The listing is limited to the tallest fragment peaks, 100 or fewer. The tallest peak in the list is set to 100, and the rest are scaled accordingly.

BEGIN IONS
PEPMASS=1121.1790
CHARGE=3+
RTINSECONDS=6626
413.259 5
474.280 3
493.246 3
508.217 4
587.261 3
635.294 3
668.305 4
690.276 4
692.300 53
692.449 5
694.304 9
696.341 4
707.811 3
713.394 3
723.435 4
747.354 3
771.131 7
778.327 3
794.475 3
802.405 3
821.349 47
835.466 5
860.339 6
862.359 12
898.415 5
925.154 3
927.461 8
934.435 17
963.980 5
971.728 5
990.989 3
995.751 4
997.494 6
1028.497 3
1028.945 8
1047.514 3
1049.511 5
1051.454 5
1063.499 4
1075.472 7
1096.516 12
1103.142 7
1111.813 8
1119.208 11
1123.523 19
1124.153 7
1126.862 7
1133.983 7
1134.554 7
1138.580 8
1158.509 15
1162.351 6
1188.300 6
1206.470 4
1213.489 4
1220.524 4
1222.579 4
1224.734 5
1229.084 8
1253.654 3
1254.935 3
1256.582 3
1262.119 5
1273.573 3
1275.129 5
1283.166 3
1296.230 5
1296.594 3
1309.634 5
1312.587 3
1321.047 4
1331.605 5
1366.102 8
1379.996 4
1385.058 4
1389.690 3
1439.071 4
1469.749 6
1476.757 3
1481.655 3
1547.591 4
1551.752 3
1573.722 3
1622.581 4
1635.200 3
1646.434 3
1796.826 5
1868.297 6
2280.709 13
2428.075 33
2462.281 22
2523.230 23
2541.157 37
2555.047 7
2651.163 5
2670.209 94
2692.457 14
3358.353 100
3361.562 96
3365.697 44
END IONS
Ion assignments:
508.217 → y4
692.300 → y6
821.349 → y7
934.435 → y8
1047.514 → y9
1134.554 → y10
898.415 → b15++
2428.075 → b21
2541.157 → b22
2670.209 → b23
What it could be:
1. KTQQFFDEM(ox)ADPDLLEESSSLLEPSEM(ox)GR, 90%
Modifications: oxidation on M9 and oxidation on M27
Share of listed intensity explained: 29%
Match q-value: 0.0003
Precursor neutral mass: 3360.515 Da

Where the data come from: Sample from Homo sapiens. The study examines protein persulfidation and total proteome changes in esophageal epithelium across healthy squamous, reflux-exposed (GERD) and metaplastic (Barrett's esophagus) tissue from patients. Experimental models altering hydrogen sulfide levels are also used. Sample details: material: esophageal biopsy. For digestion, trypsin was used. MS instrument: timsTOF Pro 2.